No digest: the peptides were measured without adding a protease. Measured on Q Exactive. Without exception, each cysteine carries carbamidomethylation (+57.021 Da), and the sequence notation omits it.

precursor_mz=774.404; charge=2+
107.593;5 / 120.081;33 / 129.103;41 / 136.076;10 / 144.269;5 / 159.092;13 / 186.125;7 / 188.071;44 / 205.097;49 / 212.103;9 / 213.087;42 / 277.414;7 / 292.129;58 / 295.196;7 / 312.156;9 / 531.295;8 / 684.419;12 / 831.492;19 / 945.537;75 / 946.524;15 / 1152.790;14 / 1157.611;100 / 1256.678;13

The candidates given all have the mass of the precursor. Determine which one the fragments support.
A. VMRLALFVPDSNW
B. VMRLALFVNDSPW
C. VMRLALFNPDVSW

VMRLALFNPDVSW, candidate C.

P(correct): 99%
Peak labels:
205.097 y1
292.129 y2
684.419 b6
831.492 b7
945.537 b8
1157.611 b10
1256.678 b11
212.103 internal NP
213.087 internal PD
312.156 internal PDV
120.081 imm. F
159.092 imm. W